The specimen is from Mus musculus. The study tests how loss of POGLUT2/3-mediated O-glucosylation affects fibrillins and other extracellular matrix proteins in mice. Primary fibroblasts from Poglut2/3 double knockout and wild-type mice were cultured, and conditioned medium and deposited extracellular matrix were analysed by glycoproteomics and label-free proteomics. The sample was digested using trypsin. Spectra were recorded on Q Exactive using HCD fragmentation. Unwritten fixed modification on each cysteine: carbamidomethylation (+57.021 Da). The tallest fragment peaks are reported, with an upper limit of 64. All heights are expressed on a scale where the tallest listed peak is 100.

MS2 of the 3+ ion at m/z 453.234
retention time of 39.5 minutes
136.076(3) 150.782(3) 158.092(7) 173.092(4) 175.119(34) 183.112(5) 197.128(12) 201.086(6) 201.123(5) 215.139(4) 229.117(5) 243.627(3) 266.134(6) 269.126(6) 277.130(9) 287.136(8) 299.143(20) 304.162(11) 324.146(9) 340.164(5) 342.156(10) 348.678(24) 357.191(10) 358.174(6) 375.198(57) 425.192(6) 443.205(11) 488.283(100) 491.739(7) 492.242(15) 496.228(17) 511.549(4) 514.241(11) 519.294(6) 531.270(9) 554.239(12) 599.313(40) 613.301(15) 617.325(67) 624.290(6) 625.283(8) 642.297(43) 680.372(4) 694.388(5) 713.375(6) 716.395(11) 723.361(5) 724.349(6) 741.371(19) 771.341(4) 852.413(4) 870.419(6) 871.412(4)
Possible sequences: {"GFHTAQVELAER": "99%"}
Matched intensity: 72% | Protein: Protein Wnt-4 (Wnt4, P22724) | Residues: 314-325 | Measured neutral mass: 1356.680 Da | Stretches of unproven order: G1-H3
Matched peaks: y1-NH3 = 158.092; TA internal = 173.092; y1 = 175.119; AE internal = 201.086; VE-CO internal = 201.123; VE internal = 229.117; y2-NH3 = 287.136; y2 = 304.162; b3-H2O = 324.146; b3 = 342.156; y3-H2O = 357.191; y3-NH3 = 358.174; y3 = 375.198; b4-H2O = 425.192; b4 = 443.205; y4 = 488.283; b5-H2O = 496.228; b5 = 514.241; y5-H2O = 599.313; y5 = 617.325; b6-H2O = 624.290; b6 = 642.297; a7 = 713.375; y6 = 716.395; b7-H2O = 723.361; b7 = 741.371; b8 = 870.419